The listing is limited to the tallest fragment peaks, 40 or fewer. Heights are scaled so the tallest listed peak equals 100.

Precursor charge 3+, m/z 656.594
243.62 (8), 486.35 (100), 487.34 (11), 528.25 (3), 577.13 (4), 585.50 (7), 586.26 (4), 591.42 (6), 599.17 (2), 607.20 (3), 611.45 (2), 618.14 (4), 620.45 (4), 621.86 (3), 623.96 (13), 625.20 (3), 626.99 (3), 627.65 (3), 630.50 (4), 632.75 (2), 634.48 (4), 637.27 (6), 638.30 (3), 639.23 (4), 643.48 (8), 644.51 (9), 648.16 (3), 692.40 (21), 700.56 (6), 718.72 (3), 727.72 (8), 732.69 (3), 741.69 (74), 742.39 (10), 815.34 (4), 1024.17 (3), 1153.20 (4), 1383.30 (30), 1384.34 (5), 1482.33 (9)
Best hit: FAQVS[+79.9663]S[+79.9663]DEEDDVPITR
Assignment confidence: 90%
Elemental formula: C76H120N20O37P2; Theoretical neutral mass: 1966.7598 Da; Bonds covered: 5 of 15; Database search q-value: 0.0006; Residues whose order the peaks leave open: F1-E8, P13-R16
Labelled peaks:
  243.62 y4++
  486.35 y4
  487.34 y4 13C
  577.13 b9++
  623.96 precursor-H3PO4+++
  643.48 b11-H3PO4++
  692.40 b11++
  700.56 y6
  732.69 b12-H2O++
  741.69 b12++
  815.34 y7
  1024.17 b8
  1153.20 b9
  1383.30 b11
  1482.33 b12

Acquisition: Sample source (organism): Arabidopsis thaliana. The sample: material: guard cell protoplasts; extract: phosphopeptide enrichment (HAMMOC titania). Protease: trypsin. Run on LTQ Orbitrap. Expect fragment mass errors of up to 0.5 m/z.